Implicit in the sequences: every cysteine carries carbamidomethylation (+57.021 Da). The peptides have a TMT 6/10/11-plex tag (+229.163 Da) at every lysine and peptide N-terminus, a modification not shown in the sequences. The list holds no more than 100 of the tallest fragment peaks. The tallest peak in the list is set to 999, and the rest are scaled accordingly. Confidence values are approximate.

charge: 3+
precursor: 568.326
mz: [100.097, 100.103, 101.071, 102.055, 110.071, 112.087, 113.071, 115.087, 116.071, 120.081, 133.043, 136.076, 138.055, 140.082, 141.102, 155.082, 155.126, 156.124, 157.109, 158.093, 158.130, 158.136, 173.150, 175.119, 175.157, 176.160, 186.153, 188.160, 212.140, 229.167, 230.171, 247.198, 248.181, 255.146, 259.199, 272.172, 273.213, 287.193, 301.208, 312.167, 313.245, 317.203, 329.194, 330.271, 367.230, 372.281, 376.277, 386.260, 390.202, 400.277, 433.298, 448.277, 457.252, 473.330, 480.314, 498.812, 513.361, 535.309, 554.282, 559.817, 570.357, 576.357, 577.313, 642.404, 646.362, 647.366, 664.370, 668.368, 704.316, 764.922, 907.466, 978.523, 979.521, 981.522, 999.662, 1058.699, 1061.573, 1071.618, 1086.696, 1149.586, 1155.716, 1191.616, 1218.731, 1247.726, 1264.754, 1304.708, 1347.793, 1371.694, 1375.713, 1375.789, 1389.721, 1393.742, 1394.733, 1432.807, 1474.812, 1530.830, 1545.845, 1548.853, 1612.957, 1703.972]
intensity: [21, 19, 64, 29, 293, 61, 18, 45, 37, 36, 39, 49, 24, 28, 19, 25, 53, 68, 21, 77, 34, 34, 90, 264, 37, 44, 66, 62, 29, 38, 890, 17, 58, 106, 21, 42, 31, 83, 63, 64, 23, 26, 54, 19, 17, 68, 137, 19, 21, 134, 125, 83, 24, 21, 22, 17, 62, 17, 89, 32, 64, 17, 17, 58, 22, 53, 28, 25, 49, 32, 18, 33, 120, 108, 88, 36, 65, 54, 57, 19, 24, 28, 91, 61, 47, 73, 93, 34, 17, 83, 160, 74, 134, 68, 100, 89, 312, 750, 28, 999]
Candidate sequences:
1. GIIEKSCQGPR: almost certain
Modifications: only the fixed ones
Formula: C67[13C]8H129N19[15N]2O21S
Cleavages seen: 10 of 10
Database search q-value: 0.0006
Protein: Alkyldihydroxyacetonephosphate synthase, peroxisomal (AGPS, O00116)
Position in protein: 343-353
Species: Homo sapiens
Neutral mass: 1701.956 Da
Peak identities:
ion	m/z
intact tag	230.171
y1	175.119
b2	400.277
y2-NH3	255.146
b5	999.662
b1	287.193
y1-NH3	158.093
a2	372.281
y7	1061.573
y3-NH3	312.167
imm(Q)	101.071
b3	513.361
imm(R-NH3)	112.087
b4	642.404
b6	1086.696
y3	329.194
y6	704.316
y2	272.172
imm(C(cam))	133.043
a6	1058.699
imm(E)	102.055
y4	457.252
a1	259.199
y1-H2O	157.109

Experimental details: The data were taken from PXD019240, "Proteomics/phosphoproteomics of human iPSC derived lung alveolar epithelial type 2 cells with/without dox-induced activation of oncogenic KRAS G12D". The sample material stems from Homo sapiens. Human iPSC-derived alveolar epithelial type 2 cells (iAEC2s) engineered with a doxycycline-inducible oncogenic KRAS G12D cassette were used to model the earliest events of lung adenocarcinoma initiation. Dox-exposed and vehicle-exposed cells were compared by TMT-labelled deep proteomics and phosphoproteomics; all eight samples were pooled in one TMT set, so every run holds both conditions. The protein sample was treated with trypsin for digestion. For these measurements the instrument was Q Exactive HF-X. Processing: isotope clusters collapsed and converted to charge 1; other peaks left as measured.